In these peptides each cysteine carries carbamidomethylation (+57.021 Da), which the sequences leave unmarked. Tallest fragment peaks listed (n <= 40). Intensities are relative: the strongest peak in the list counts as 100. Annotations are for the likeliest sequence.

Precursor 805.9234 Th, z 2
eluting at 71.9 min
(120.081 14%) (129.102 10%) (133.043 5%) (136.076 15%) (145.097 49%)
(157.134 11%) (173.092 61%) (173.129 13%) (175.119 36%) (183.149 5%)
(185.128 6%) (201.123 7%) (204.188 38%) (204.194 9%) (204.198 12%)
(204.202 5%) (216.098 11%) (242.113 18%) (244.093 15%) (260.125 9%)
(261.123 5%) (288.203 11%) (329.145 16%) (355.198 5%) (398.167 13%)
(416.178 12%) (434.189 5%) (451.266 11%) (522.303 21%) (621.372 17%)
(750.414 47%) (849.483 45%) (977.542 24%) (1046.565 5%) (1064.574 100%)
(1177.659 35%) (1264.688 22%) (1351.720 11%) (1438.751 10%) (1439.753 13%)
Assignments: y1 +R 175.119; y2 +L 288.203; y3 +Y 451.266; y4 +A 522.303; y5 +V 621.372; y6 +E 750.414; y7 +V 849.483; y8 +Q 977.542; y9 +S 1064.574; y10 +L 1177.659; y11 +S 1264.688; y12 +S 1351.720; y13 +S 1438.751; b2 +TA 173.092; b3 +S 260.125; b5 +SS 434.189; y9-H2O 1046.565; b3-H2O 242.113; b4-H2O 329.145; b5-H2O 416.178; a2 145.097; SL-CO internal 173.129; SL internal 201.123; SQ internal 216.098; imm(Y) 136.076; y13 isotope 1439.753
Proposed sequence: TASSSLSQVEVAYLR
ID confidence: 99%
PTMs: none; Precursor mass error: +0.7 ppm; Matched intensity: 80%; Cleavages seen: 13 of 14; Neutral mass: 1609.832 Da

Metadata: Digestion enzyme: trypsin. Instrument = Q Exactive.